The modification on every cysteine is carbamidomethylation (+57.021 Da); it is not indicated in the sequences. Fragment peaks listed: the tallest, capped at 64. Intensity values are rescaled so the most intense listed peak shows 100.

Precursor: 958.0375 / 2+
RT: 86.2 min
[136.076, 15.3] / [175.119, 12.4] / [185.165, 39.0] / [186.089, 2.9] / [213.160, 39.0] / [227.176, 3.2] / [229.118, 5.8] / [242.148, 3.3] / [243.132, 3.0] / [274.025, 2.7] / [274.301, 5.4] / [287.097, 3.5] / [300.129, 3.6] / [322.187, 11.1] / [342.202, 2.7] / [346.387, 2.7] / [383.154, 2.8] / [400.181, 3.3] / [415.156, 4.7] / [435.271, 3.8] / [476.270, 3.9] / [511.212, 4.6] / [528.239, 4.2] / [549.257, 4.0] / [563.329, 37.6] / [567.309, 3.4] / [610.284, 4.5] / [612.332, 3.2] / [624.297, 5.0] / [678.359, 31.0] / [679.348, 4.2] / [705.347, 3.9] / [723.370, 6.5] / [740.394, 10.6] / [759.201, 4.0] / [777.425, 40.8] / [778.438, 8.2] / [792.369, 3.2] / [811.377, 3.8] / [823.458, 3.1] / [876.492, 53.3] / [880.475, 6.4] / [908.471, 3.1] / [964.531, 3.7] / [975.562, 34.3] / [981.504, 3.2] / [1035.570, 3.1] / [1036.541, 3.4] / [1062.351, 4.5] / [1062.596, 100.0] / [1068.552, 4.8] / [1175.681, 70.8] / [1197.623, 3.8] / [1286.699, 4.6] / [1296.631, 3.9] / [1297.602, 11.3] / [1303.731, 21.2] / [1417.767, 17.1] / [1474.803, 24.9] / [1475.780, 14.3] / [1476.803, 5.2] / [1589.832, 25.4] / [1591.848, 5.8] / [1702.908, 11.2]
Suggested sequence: VLLDGNQLSVVVDQLFR, probability 0.99
PTMs: none; Elemental formula: C86H143N23O26; Mass error: +1.6 ppm; Intensity explained: 79%; Cleavages seen: 15 of 16; Precursor neutral mass: 1914.060 Da
What each peak is:
175.119: y1 +R
322.187: y2 +F
435.271: y3 +L
563.329: y4 +Q
678.359: y5 +D
777.425: y6 +V
876.492: y7 +V
975.562: y8 +V
1062.596: y9 +S
1175.681: y10 +L
1303.731: y11 +Q
1417.767: y12 +N
1474.803: y13 +G
1589.832: y14 +D
1702.908: y15 +L
213.160: b2 +VL
612.332: b6
740.394: b7 +Q
1286.699: y11-NH3
723.370: b7-NH3
185.165: a2
227.176: int LL
229.118: int LD
242.148: int QL
287.097: int DGN
300.129: int GNQ
342.202: int LLD
400.181: int LDGN
415.156: int DGNQ

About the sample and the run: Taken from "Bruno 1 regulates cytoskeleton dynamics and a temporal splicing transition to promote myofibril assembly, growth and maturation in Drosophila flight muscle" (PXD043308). Species sampled: Drosophila melanogaster. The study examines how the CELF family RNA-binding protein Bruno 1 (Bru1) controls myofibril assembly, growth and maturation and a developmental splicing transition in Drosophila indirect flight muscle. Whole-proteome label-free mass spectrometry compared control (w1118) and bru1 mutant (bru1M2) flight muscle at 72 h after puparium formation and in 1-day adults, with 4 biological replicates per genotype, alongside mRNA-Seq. Recorded for this sample: material: flight muscle. Enzyme used for proteolysis: trypsin. MS/MS on Q Exactive HF, fragmentation by HCD.